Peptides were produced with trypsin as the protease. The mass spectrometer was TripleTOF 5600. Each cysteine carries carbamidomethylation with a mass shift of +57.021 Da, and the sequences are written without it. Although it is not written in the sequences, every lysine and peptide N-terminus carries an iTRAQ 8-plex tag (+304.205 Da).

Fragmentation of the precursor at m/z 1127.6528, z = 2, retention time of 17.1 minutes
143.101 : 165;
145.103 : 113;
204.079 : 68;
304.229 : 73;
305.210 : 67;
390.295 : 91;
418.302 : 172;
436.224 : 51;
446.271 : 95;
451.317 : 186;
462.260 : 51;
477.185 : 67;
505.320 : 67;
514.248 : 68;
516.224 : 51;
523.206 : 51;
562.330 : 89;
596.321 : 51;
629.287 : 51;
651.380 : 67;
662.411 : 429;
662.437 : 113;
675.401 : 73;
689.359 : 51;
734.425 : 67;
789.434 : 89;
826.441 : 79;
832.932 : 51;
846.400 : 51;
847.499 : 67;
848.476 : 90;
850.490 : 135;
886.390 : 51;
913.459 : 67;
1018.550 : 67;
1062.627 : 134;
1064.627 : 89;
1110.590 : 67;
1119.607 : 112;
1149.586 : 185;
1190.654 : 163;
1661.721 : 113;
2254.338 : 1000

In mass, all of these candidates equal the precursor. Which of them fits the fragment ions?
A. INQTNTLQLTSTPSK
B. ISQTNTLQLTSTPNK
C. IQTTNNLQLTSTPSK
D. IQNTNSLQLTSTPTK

Answer: B
Matched b and y ions by option: 2 for A, 10 for B, 2 for C and 2 for D.

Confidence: high, 99%
Peak annotations:
y_1	451.317
y_3	662.411
y_5	850.490
y_7	1064.627
b_1	418.302
b_2	505.320
b_4	734.425
b_5	848.476
b_7	1062.627
b_8	1190.654
a_1	390.295
intact tag	305.210